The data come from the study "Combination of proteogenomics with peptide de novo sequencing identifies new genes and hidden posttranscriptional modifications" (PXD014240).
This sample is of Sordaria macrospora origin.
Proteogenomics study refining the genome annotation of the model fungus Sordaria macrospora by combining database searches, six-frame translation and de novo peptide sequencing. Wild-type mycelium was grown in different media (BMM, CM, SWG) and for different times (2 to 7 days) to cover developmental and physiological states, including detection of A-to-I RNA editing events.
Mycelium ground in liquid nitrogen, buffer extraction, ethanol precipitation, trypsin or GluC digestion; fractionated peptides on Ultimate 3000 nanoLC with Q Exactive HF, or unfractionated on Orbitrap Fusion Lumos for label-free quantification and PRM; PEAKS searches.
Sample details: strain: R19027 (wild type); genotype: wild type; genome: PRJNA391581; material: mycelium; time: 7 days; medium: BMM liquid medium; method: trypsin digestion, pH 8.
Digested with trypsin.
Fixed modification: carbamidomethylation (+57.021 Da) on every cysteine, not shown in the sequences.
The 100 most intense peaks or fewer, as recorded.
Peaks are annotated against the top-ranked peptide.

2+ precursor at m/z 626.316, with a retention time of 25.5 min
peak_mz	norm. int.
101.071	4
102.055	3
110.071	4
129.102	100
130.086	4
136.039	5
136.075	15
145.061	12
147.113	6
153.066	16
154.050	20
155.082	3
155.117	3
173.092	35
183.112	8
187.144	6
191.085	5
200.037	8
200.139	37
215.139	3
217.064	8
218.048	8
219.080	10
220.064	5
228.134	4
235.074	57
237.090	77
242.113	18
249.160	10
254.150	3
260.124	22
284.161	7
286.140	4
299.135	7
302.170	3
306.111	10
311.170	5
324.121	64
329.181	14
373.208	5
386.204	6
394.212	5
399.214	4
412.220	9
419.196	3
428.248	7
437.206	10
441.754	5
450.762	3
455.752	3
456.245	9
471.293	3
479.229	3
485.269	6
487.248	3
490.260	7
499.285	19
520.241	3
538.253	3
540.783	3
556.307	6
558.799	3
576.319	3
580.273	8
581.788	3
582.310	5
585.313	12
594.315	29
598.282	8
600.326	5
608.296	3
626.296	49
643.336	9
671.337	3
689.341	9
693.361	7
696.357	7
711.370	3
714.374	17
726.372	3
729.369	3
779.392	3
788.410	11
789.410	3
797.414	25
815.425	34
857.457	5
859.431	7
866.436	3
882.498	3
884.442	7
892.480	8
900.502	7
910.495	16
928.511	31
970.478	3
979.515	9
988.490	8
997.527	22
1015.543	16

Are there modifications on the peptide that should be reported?
Yes, the peptide has oxidation on M12.

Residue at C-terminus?
The residue is alanine (A).

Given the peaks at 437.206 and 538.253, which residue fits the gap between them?
A residue mass of 101.048, that of threonine (T), matches the observed gap of 101.047.

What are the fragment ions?
y2+	237.090
y3+	324.121
y4+	437.206
y5+	538.253
y9+	866.436
b2+	200.139
b3+	329.181
b4+	386.204
b5+	499.285
b6+	556.307
b7+	643.336
b8+	714.374
b9+	815.425
b10+	928.511
b11+	1015.543
b12++	581.788
y2-CH4SO+	173.092
y2-H2O+	219.080
y3-CH4SO+	260.124
y3-H2O+	306.111
y4-CH4SO+	373.208
y4-H2O+	419.196
y5-H2O+	520.241
y8-CH4SO+	689.341
y11-CH4SO+	988.490
b2-NH3+	183.112
b3-H2O+	311.170
b8-H2O+	696.357
b9-H2O+	797.414
b9-H2O++	399.214
b10-H2O+	910.495
b10-H2O++	455.752
b10-NH3++	456.245
b11-H2O+	997.527
a5+	471.293
prec-CH4SO++	594.315
internal GS	145.061
internal TL-CO	187.144
internal TL	215.139
internal SM[Oxidation]-H2O	217.064
internal GLG	228.134
internal SM[Oxidation]	235.074
internal TLS-H2O	284.161
internal TLS	302.170
internal KEGL	428.248
E immonium	102.055

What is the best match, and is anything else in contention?
AKEGLGSATLSM[Oxidation]A - high, 99%